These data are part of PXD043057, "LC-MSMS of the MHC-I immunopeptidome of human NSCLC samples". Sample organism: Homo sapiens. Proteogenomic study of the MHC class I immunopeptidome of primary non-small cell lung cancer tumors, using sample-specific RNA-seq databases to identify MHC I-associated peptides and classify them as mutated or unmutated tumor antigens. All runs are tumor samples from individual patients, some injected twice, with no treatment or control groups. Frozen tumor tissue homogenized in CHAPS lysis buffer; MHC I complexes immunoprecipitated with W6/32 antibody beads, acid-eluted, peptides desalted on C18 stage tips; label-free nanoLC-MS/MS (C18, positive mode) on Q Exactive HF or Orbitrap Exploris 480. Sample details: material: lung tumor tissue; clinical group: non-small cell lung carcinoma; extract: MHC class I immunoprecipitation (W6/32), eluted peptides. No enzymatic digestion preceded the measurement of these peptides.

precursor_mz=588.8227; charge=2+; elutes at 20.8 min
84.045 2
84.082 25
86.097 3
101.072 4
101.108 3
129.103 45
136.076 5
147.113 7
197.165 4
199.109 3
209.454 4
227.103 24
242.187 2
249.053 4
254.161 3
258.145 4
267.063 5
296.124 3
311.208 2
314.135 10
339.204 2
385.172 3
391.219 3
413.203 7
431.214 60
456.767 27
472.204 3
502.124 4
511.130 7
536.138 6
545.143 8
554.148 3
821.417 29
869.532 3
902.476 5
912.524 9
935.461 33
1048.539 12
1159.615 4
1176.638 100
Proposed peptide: KINPNTAYQK
Reliability: high, 99%
Runners-up: none in contention
Modified residues: none | Formula: C52H85N15O16 | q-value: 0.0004 | Order not fixed by the main ion series: P4-Y8
Peaks accounted for:
  84.045 immonium Q-NH3
  84.082 immonium K-NH3
  86.097 immonium L/I
  101.072 immonium Q
  101.108 a1
  129.103 y1-H2O
  136.076 immonium Y
  147.113 y1
  242.187 b2
  258.145 y2-NH3
  339.204 b3-NH3
  821.417 y7
  902.476 b8
  935.461 y8
  1048.539 y9
  1176.638 prec